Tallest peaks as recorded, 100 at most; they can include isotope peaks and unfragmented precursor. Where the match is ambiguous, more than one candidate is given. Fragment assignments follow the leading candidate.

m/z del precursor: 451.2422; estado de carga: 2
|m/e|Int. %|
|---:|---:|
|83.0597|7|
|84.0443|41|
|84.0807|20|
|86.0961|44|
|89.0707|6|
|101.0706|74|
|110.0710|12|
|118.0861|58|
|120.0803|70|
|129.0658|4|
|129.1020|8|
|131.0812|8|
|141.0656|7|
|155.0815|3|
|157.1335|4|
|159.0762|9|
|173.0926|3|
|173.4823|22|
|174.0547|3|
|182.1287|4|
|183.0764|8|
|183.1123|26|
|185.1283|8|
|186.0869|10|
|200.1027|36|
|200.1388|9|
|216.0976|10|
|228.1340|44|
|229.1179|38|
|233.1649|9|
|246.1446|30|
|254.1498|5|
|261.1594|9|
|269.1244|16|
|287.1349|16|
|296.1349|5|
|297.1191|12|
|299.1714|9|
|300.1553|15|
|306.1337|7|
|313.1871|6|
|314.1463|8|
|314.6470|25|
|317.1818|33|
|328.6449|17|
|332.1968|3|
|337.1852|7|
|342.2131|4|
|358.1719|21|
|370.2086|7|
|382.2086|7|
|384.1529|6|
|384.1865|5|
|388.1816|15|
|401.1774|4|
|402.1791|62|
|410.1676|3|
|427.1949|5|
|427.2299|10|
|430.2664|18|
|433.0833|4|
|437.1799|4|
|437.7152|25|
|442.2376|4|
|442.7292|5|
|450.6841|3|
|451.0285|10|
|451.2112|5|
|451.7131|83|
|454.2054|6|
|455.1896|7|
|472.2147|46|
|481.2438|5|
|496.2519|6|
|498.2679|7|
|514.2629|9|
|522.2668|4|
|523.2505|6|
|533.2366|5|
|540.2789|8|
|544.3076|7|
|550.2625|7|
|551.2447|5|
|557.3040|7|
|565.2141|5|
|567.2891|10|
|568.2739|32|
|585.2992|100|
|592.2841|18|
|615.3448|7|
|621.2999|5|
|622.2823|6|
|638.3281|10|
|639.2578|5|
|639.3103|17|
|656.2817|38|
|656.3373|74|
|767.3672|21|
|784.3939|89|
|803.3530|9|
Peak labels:
- y1, 118.0861
- y2, 246.1446
- y3, 317.1818
- y4, 430.2664
- y5, 544.3076
- y6, 615.3448
- b2, 159.0762
- b3, 287.1349
- b4, 358.1719
- b5, 472.2147
- b6, 585.2992
- b7, 656.3373
- b8, 784.3939
- y2-H2O, 228.1340
- y2-NH3, 229.1179
- y3-H2O, 299.1714
- y3-NH3, 300.1553
- b2-H2O, 141.0656
- b3-H2O, 269.1244
- b5-H2O, 454.2054
- b5-NH3, 455.1896
- b6-H2O, 567.2891
- b6-NH3, 568.2739
- b7-H2O, 638.3281
- b7-NH3, 639.3103
- b8-NH3, 767.3672
- a2, 131.0812
- a6, 557.3040
- prec-H2O 2+, 442.2376
- prec-NH3 2+, 442.7292
- internal IA-CO, 157.1335
- internal IA, 185.1283
- internal AN, 186.0869
- internal QA, 200.1027
- internal SQ, 216.0976
- internal IAQ, 313.1871
- internal QAN, 314.1463
- internal ANIA, 370.2086
- internal SQAN, 401.1774
- internal QANI, 427.2299
- imm(Q-NH3), 84.0443
- imm(L/I), 86.0961
- imm(Q), 101.0706
Assignment: ASQANIAQV
P(correct): 0.99
PTMs: none; Elemental formula: C37H64N12O14; Monoisotopic mass: 900.4665 Da; Error: +3.7 ppm; Matched intensity: 59%; Neutral mass: 900.470 Da

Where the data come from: The analysed material came from Homo sapiens. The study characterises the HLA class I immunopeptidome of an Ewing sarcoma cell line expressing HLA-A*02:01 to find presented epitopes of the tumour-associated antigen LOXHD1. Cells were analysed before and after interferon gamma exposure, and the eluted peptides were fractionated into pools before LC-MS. Measurement was carried out with no protease digestion. The mass spectrometer used for acquisition was Orbitrap Fusion.